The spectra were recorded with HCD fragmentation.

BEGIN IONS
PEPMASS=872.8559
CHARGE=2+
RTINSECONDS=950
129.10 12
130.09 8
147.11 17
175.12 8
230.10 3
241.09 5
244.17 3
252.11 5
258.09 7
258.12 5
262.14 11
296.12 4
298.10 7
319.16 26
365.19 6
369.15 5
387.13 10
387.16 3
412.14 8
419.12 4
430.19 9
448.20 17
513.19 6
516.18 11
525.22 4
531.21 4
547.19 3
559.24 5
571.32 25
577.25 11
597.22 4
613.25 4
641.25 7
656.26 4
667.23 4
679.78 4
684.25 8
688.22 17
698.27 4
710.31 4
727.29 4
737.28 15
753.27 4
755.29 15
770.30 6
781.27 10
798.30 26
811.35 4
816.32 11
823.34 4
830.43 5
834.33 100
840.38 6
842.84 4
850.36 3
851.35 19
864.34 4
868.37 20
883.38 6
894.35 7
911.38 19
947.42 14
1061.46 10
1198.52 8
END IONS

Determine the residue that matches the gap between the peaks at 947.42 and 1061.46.
Gap 114.04: asparagine (N), residue mass 114.04.

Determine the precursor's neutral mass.
Using (m/z − 1.00728) × 2, the mass is 1743.697 Da.

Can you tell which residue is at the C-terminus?
Lysine, written K.

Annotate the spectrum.
147.11 y1 +K
262.14 y2 +D
319.16 y3 +G
448.20 y4 +E
577.25 y5 +E
737.28 y6 +C(+57.02)
834.33 y7 +P
947.42 y8 +I
1061.46 y9 +N
1198.52 y10 +H
679.78 y11++ +C(+57.02)
387.16 b4
547.19 b5 +C(+57.02)
684.25 b6 +H
798.30 b7 +N
911.38 b8 +I
129.10 y1-H2O
130.09 y1-NH3
430.19 y4-H2O
559.24 y5-H2O
816.32 y7-H2O
241.09 b3-H2O
369.15 b4-H2O
667.23 b6-NH3
781.27 b7-NH3
894.35 b8-NH3
656.26 a6
770.30 a7
883.38 a8
864.34 p-NH3++
230.10 int PC(+57.02)-CO
252.11 int HN
258.09 int PC(+57.02)
298.10 int C(+57.02)H
365.19 int HNI
387.13 int PC(+57.02)E
412.14 int C(+57.02)HN
419.12 int C(+57.02)EE
516.18 int PC(+57.02)EE
525.22 int C(+57.02)HNI
688.22 int PC(+57.02)EEGD

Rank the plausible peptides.
(+43.01)-GTGQC(+57.02)HNIPC(+57.02)EEGDK (0.99)

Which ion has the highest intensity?
m/z 834.33 is due to y7, that is, the last 7 residues (PCEEGDK), charge 1+.

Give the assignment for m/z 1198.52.
Ion: y10. m/z: 1198.52. Corresponds to the last 10 residues (HNIPCEEGDK), charge 1+.

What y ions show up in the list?
y1, y2, y3, y4, y5, y6, y7, y8, y9, y10 and y11.